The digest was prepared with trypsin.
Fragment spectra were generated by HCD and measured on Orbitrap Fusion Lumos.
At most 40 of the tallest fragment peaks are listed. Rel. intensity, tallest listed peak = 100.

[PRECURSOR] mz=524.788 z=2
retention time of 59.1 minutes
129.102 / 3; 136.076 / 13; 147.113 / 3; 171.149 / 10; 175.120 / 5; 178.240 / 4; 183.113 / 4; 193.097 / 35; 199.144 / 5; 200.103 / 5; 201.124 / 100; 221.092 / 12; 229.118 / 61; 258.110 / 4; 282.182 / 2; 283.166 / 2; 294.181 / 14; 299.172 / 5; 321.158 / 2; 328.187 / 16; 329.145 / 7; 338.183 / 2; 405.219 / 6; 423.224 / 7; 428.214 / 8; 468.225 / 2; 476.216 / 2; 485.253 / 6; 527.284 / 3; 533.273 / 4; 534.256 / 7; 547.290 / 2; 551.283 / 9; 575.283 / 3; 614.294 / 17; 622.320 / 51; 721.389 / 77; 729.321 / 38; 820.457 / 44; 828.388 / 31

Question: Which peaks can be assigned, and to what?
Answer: 129.102 y1-H2O, 147.113 y1, 171.149 internal VV-CO, 199.144 internal VV, 200.103 internal AQ, 201.124 a2, 229.118 b2, 258.110 internal QE, 294.181 y2, 299.172 internal VAQ, 328.187 b3, 329.145 internal AQE, 423.224 y3, 428.214 internal VAQE, 476.216 internal AQEF, 533.273 y4-H2O, 534.256 y4-NH3, 551.283 y4, 622.320 y5, 721.389 y6, 820.457 y7

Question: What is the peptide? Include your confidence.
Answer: DLVVAQEFK [confident, 99%]
Likely interfering peptide: GYVDEFYR (2+), giving 175.120 y1, 221.092 b2, 338.183 y2, 485.253 y3, 614.294 y4, 729.321 y5, 828.388 y6